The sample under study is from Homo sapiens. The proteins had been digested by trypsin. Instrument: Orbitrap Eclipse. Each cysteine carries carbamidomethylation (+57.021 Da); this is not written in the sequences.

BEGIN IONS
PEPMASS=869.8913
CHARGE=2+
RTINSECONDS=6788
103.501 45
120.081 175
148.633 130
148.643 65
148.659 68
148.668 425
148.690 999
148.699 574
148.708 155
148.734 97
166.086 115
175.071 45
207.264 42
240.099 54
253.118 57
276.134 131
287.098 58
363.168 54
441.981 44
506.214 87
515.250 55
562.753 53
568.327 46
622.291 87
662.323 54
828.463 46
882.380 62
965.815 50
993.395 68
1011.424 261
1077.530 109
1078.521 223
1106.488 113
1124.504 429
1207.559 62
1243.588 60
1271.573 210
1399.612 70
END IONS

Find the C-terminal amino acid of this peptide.
Phenylalanine (F)

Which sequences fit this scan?
  EQQHVMEELFQSSF - 99%

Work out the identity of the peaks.
F immonium at 120.081; y(1) at 166.086; b(2)-H2O at 240.099; y(2) at 253.118; internal-FQS at 363.168; b(8)²⁺ at 506.214; b(9)²⁺ at 562.753; b(5) at 622.291; b(7) at 882.380; b(8) at 1011.424; b(9)-H2O at 1106.488; b(9) at 1124.504; b(10) at 1271.573

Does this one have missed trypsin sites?
Zero missed sites.

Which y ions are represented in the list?
y1 and y2.

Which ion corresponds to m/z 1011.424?
The ion observed at m/z 1011.424 is b(8). It represents the first 8 residues (EQQHVMEE), charge 1+.

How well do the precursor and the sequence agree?
m/z (calc) = 869.8907; error = +0.7 ppm.